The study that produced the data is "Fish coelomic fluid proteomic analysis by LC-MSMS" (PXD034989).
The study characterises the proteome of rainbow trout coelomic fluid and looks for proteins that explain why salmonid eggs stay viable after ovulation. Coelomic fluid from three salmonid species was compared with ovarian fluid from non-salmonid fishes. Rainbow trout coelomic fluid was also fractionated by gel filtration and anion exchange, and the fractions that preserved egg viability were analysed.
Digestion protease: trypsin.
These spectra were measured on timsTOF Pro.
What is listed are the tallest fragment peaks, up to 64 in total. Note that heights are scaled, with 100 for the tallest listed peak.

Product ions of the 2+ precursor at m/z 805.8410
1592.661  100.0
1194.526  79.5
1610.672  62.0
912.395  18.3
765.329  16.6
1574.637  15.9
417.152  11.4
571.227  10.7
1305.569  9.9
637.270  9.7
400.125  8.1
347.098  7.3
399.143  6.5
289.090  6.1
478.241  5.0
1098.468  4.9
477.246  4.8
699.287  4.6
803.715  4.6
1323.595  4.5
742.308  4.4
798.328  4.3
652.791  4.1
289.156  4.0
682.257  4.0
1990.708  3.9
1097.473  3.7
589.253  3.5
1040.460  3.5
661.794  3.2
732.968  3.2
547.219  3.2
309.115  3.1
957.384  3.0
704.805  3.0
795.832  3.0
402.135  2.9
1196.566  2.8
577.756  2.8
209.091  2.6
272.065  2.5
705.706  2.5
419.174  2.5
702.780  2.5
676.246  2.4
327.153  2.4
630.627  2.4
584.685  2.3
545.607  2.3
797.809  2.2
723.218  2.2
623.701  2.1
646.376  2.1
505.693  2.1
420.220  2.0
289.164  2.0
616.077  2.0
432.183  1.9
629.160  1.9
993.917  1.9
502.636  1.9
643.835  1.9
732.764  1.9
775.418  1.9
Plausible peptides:
  QC(cam)QPGQFQC(cam)TSGGR - almost certain
Modified residues: carbamidomethylation on C2 and carbamidomethylation on C9
Precursor error: -3.2 ppm
Precursor neutral mass: 1609.667 Da
Fragment assignments:
  289.164 y3
  477.246 y5
  637.270 y6
  765.329 y7
  912.395 y8
  1040.460 y9
  1097.473 y10
  1194.526 y11
  661.794 y12²⁺
  417.152 b3
  571.227 b5
  699.287 b6
  589.253 y11-NH3²⁺
  1305.569 y12-NH3
  652.791 y12-H2O²⁺
  272.065 b2-NH3
  399.143 b3-H2O
  400.125 b3-NH3
  682.257 b6-NH3
  957.384 b8-NH3
  1610.672 prec
  1098.468 y10 13C